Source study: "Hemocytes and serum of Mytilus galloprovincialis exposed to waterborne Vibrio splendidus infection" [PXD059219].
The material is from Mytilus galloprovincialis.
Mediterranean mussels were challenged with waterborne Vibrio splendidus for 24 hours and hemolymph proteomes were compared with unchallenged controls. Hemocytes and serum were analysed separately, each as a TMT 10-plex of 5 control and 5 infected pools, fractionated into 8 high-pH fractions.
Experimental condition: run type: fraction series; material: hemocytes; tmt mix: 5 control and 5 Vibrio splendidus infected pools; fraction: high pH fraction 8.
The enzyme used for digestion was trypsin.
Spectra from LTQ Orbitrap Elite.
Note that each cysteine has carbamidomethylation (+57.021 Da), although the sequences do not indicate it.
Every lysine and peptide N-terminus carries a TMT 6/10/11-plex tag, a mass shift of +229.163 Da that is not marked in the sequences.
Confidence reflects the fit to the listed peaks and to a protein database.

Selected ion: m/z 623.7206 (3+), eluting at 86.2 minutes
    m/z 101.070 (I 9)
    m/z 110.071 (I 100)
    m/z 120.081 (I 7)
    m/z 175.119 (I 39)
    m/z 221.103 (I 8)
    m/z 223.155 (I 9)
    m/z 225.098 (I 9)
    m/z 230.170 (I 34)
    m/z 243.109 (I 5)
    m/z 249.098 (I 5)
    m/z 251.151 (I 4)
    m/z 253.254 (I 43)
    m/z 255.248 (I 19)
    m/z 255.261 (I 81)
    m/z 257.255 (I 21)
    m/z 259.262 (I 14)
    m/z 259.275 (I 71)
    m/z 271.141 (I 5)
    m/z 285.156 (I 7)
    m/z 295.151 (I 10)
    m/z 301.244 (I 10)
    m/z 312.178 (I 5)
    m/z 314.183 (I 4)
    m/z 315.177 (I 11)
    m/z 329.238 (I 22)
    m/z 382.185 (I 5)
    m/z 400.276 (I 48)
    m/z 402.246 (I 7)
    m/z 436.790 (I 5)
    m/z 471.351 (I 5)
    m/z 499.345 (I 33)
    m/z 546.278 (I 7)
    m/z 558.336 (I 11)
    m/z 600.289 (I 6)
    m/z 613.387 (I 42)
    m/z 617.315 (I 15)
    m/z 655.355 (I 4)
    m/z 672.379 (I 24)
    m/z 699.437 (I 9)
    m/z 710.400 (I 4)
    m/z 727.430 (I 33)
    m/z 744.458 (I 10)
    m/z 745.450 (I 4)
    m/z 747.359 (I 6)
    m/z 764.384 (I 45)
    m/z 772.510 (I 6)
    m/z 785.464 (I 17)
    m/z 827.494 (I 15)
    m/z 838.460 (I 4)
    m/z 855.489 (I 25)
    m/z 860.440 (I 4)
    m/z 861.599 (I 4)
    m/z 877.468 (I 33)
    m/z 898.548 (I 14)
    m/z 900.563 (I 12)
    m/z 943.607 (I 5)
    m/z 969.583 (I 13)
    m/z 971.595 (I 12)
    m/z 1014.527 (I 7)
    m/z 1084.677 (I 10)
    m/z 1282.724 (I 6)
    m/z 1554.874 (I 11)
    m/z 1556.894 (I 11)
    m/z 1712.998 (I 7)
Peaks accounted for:
mz,ion
175.119,y(1) +R
402.246,y(4) +AGV
558.336,y(6) +GV
672.379,y(7) +N
785.464,y(8) +I
898.548,y(9) +L
969.583,y(10) +A
1282.724,y(13) +ANQ
772.510,b(3) +KAN
900.563,b(4) +Q
971.595,b(5) +A
314.183,y(3)-NH3
655.355,y(7)-NH3
943.607,a(5)
101.070,immonium Q
230.170,intact tag
Interpretation: KANQALINGVAGVR
Probability correct: 0.99
Molecular formula: C76[13C]8H147N23[15N]2O22 | Matched intensity: 20% | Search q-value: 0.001 | Observed mass: 1868.140 Da